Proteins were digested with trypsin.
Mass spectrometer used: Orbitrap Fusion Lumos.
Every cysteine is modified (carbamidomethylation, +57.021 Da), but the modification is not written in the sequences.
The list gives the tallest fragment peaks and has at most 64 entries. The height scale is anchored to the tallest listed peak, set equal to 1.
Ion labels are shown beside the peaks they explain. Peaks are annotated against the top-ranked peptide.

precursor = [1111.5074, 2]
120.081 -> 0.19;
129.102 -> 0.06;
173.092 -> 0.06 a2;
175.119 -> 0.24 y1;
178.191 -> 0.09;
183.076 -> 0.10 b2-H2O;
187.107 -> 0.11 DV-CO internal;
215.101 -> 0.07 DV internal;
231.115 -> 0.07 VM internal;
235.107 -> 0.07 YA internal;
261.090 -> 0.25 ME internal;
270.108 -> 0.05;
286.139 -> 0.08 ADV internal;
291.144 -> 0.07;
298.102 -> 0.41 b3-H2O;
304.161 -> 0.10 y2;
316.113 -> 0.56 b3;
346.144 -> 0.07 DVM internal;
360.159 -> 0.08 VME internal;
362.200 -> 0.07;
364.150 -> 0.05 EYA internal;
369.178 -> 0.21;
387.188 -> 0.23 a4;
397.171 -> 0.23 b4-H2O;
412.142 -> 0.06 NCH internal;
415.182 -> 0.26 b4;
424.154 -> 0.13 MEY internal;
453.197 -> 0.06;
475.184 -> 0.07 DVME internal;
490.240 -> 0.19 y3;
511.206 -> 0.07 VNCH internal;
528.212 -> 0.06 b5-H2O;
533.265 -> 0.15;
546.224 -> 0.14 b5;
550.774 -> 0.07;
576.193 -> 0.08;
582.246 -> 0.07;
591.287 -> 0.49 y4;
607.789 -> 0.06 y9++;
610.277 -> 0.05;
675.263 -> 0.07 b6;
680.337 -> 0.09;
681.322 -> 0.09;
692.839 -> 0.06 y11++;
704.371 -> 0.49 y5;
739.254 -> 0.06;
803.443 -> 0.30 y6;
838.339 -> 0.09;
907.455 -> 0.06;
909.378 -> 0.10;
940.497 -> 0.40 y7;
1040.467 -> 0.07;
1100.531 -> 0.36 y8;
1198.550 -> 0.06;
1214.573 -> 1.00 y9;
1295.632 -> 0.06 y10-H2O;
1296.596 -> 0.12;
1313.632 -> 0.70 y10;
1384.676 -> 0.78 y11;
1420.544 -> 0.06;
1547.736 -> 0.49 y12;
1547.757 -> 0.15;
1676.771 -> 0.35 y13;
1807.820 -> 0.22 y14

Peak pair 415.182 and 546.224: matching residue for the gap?
With a residue mass of 131.040, methionine (M) matches the gap of 131.042.

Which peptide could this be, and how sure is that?
EADVMEYAVNCHVITWER
Certainty: high

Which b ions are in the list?
b3, b4, b5 and b6.

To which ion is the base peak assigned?
m/z 1214.573 is assigned as y9, that is, the last 9 residues (NCHVITWER), charge 1+.

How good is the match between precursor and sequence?
Against the calculated m/z of 1111.5039, the error is +3.2 ppm.